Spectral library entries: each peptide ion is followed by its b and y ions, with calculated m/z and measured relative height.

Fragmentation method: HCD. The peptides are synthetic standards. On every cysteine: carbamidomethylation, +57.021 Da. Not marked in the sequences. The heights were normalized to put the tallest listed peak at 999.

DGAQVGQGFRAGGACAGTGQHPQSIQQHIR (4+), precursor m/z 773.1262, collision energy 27
- [173.0557, 122] b2
- [175.1190, 19] y1
- [244.0928, 176] b3
- [288.2030, 6] y2
- [372.1514, 245] b4
- [471.2198, 126] b5
- [508.7491, 6] b10^2
- [528.2413, 19] b6
- [553.3205, 5] y4
- [553.8069, 78] y9^2
- [601.2891, 15] b13^2
- [606.6323, 19] y16^3
- [622.3364, 23] y10^2
- [636.8076, 15] b14^2
- [656.2998, 20] b7
- [668.3257, 5] y19^3
- [681.3791, 11] y5
- [692.0047, 8] y20^3
- [713.3213, 11] b8
- [714.8763, 22] y12^2
- [716.8229, 13] b15^2
- [744.0384, 37] y21^3
- [752.3415, 11] b16^2
- [765.4002, 25] y13^2
- [793.0612, 31] y22^3
- [793.9109, 109] y14^2
- [812.0684, 215] y23^3
- [829.4295, 94] y15^2
- [854.7546, 102] y24^3
- [860.3897, 7] b9
- [873.7617, 999] y25^3
- [881.4952, 12] y7
- [906.7845, 421] y26^3
- [909.4448, 39] y16^2
- [949.4707, 109] y27^3
- [973.1497, 10] y28^3
- [973.4741, 23] y18^2
- [1001.9849, 17] y19^2
- [1016.4908, 8] b10
- [1037.5034, 12] y20^2
- [1106.6066, 62] y9
- [1243.6654, 7] y10
- [1272.6080, 10] b14

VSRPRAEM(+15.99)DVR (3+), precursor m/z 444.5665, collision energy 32
- [175.1190, 99] y1
- [187.1077, 13] b2
- [274.1874, 999] y2
- [298.6850, 32] b5^2
- [334.2036, 5] b6^2
- [343.2088, 46] b3
- [389.2143, 19] y3
- [398.7249, 52] b7^2
- [472.2426, 35] b8^2
- [495.2453, 24] y8^2
- [529.7560, 344] b9^2
- [536.2497, 10] y4
- [579.2902, 10] b10^2
- [665.2923, 2] y5
- [736.3294, 4] y6

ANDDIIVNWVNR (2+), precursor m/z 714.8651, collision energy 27
- [175.1190, 59] y1
- [186.0873, 204] b2
- [289.1619, 173] y2
- [301.1143, 132] b3
- [388.2303, 153] y3
- [416.1412, 467] b4
- [450.7561, 3] y7^2
- [507.2982, 4] y8^2
- [529.2253, 342] b5
- [574.3096, 196] y4
- [622.3251, 2] y10^2
- [642.3093, 98] b6
- [679.3466, 4] y11^2
- [688.3525, 636] y5
- [741.3777, 36] b7
- [787.4210, 902] y6
- [855.4207, 10] b8
- [900.5050, 999] y7
- [1013.5891, 166] y8
- [1041.5000, 15] b9
- [1128.6160, 113] y9
- [1140.5684, 5] b10
- [1243.6429, 137] y10
- [1254.6113, 2] b11

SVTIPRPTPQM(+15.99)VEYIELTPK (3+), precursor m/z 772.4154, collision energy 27
- [147.1128, 61] y1
- [187.1077, 219] b2
- [244.1656, 175] y2
- [288.1554, 263] b3
- [345.2133, 85] y3
- [539.3062, 42] b10^2
- [587.3399, 44] y5
- [612.8239, 71] b11^2
- [732.3762, 115] y12^2
- [852.4938, 65] b8
- [863.4873, 91] y7
- [958.0033, 999] y16^2
- [992.5299, 141] y8
- [1014.5453, 81] y17^2
- [1065.0692, 508] y18^2
- [1091.5983, 90] y9

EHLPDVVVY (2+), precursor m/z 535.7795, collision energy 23
- [182.0812, 385] y1
- [267.1088, 13] b2
- [281.1496, 473] y2
- [346.1741, 10] b6^2
- [380.1928, 65] b3
- [395.7083, 177] b7^2
- [445.2425, 151] b8^2
- [477.2456, 3] b4
- [592.2725, 11] b5
- [691.3409, 184] b6
- [790.4094, 999] b7
- [889.4778, 345] b8